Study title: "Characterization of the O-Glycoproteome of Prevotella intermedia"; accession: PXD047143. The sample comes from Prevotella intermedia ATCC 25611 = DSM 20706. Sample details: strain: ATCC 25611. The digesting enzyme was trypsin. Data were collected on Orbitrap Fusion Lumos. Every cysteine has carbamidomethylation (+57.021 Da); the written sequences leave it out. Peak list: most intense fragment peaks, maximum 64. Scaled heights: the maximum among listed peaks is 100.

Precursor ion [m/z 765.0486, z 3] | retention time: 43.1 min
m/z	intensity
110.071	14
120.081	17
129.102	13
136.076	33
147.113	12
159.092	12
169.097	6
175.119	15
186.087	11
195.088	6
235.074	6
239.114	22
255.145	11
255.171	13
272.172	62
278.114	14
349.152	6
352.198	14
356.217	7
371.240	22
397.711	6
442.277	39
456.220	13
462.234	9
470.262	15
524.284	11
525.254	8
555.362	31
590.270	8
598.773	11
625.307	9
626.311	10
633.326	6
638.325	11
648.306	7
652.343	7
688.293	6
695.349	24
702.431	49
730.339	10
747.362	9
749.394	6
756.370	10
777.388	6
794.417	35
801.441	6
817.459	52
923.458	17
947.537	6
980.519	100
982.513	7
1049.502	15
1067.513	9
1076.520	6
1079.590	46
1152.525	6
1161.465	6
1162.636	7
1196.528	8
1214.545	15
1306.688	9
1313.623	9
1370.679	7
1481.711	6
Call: THLTANGVEGSM[Oxidation]VYDFLAVPR (confidence 99%)
PTMs: oxidation on M12
Formula: C101H157N27O32S
Monoisotopic mass: 2292.1209 Da
Matched intensity: 76%
Cleavages seen: 17 of 20
Residues whose order the peaks leave open: T1-H2, T4-A5, G10-S11
Fragment assignments:
110.071	14	imm H
120.081	17	imm F
129.102	13	unknown
136.076	33	imm Y
147.113	12	unknown
159.092	12	unknown
169.097	6	unknown
175.119	15	y1
186.087	11	int(AN)
195.088	6	unknown
235.074	6	int(SM[Oxidation])
239.114	22	b2
255.145	11	y2-NH3
255.171	13	unknown
272.172	62	y2
278.114	14	unknown
349.152	6	unknown
352.198	14	b3
356.217	7	unknown
371.240	22	y3
397.711	6	b8++
442.277	39	y4
456.220	13	unknown
462.234	9	b9++
470.262	15	unknown
524.284	11	b5
525.254	8	b11-H2O++
555.362	31	y5
590.270	8	unknown
598.773	11	b12-H2O++
625.307	9	unknown
626.311	10	unknown
633.326	6	unknown
638.325	11	b6
648.306	7	b13-H2O++
652.343	7	unknown
688.293	6	unknown
695.349	24	b7
702.431	49	y6
730.339	10	unknown
747.362	9	unknown
749.394	6	unknown
756.370	10	unknown
777.388	6	b8-NH3
794.417	35	b8
801.441	6	unknown
817.459	52	y7
923.458	17	b9
947.537	6	unknown
980.519	100	y8
982.513	7	unknown
1049.502	15	b11-H2O
1067.513	9	b11
1076.520	6	unknown
1079.590	46	y9
1152.525	6	unknown
1161.465	6	unknown
1162.636	7	unknown
1196.528	8	b12-H2O
1214.545	15	b12
1306.688	9	y12-CH4SO
1313.623	9	b13
1370.679	7	y12
1481.711	6	y13-H2O